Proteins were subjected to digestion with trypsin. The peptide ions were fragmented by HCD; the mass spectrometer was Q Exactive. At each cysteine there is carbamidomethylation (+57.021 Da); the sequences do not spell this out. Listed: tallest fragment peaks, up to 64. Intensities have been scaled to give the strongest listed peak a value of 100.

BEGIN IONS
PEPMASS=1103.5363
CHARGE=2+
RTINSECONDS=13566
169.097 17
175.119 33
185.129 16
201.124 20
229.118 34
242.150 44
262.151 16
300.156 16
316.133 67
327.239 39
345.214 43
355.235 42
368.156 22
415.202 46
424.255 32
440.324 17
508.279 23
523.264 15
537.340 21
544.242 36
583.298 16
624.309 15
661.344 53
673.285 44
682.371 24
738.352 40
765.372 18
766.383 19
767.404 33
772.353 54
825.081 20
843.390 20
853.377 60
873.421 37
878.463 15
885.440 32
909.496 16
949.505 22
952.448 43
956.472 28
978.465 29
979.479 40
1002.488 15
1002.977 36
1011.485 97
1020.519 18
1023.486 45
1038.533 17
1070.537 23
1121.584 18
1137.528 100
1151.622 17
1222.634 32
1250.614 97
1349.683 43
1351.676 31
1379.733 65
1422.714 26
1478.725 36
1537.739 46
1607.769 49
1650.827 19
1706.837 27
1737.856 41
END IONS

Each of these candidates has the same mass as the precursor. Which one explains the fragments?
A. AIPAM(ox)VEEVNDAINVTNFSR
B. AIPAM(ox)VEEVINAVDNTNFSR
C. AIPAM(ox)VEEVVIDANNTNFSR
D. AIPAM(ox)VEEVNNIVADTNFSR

Answer: B

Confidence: high
Matched peaks: 1137.528 y10 | 1250.614 y11 | 1011.485 y18(2+) | 316.133 internal PAM(ox) | 853.377 y7 | 1607.769 y14 | 415.202 internal PAM(ox)V | 1023.486 y9 | 673.285 internal PAM(ox)VEE | 952.448 y8 | 1349.683 y12 | 979.479 y18-CH4SO(2+) | 738.352 y6 | 1002.977 y18-NH3(2+) | 544.242 internal PAM(ox)VE | 1478.725 y13 | 175.119 y1 | 956.472 b9 | 1706.837 y15 | 262.151 y2 | 185.129 b2 | 624.309 y5 | 523.264 y4 | 1002.488 y18-H2O(2+)